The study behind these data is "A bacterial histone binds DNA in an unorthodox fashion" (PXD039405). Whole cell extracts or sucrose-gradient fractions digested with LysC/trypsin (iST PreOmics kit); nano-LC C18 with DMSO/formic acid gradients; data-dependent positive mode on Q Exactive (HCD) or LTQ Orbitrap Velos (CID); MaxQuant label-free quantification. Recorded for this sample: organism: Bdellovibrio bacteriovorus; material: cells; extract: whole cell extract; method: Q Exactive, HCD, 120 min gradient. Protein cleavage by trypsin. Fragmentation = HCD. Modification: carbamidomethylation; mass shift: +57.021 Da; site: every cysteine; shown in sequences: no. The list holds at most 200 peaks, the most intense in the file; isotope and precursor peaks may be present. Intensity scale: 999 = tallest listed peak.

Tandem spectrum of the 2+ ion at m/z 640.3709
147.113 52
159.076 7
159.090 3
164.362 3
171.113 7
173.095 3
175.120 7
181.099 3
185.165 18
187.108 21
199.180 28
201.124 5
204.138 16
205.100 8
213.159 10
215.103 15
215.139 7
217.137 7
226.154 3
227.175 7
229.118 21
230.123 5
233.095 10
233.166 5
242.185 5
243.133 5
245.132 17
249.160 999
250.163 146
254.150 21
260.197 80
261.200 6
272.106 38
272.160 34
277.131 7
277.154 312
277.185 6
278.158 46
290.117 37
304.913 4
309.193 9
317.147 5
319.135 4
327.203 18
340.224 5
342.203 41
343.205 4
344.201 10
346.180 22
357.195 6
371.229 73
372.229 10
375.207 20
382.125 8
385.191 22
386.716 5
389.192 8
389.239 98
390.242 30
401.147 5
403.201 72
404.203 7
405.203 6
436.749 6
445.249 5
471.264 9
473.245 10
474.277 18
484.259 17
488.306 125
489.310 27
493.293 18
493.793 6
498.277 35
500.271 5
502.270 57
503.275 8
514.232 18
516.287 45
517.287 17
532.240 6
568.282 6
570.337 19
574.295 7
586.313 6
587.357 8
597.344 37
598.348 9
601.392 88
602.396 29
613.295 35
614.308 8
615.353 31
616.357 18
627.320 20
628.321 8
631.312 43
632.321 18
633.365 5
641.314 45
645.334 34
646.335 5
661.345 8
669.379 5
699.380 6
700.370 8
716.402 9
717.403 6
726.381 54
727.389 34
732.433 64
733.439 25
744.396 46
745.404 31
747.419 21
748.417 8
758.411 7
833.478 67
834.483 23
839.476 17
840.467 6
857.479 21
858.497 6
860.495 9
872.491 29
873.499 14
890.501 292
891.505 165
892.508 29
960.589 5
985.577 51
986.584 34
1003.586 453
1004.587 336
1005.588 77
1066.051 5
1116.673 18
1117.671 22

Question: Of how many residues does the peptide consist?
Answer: It contains 11 residues.

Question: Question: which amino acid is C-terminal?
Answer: It is lysine (K).

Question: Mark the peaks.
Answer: 147.113 [y1 +K], 260.197 [y2 +L], 389.239 [y3 +E], 488.306 [y4 +V], 601.392 [y5 +L], 732.433 [y6 +M], 833.478 [y7 +T], 890.501 [y8 +G], 1003.586 [y9 +L], 1116.673 [y10 +I], 277.154 [b2 +YI], 242.185 [y2-H2O], 371.229 [y3-H2O], 872.491 [y8-H2O], 436.749 [y8-H2O++], 985.577 [y9-H2O], 493.293 [y9-H2O++], 249.160 [a2], 159.076 [int GT], 171.113 [int LG], 185.165 [int LV-CO], 199.180 [int IL-CO], 201.124 [int VE-CO], 205.100 [int TM-CO], 213.159 [int LV], 215.139 [int EL-CO], 217.137 [int ML-CO], 227.175 [int IL], 229.118 [int VE], 233.095 [int TM], 243.133 [int EL], 245.132 [int ML], 254.150 [int LGT-H2O], 272.106 [int GTM-H2O], 272.160 [int LGT], 290.117 [int GTM], 342.203 [int LVE], 344.201 [int MLV], 346.180 [int TML], 403.201 [int LGTM], 445.249 [int TMLV], 473.245 [int MLVE], 230.123 [int VE isotope], 250.163 [a2 isotope], 261.200 [y2 isotope], 278.158 [b2 isotope], 343.205 [int LVE isotope], 390.242 [y3 isotope], 404.203 [int LGTM isotope], 489.310 [y4 isotope], 493.793 [y9-H2O++ isotope], 602.396 [y5 isotope], 733.439 [y6 isotope], 834.483 [y7 isotope], 873.499 [y8-H2O isotope], 891.505 [y8 isotope], 892.508 [y8 2nd isotope], 986.584 [y9-H2O isotope], 1004.587 [y9 isotope], 1005.588 [y9 2nd isotope], 1117.671 [y10 isotope]

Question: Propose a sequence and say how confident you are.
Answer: YILGTMLVELK (confident, 99%)

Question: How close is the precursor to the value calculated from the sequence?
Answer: The expected m/z is 640.3701, making the error +1.2 ppm.

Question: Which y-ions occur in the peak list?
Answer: y1, y2, y3, y4, y5, y6, y7, y8, y9 and y10.

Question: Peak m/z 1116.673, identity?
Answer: The m/z 1116.673 peak is y10, meaning the last 10 residues (ILGTMLVELK), charge 1+.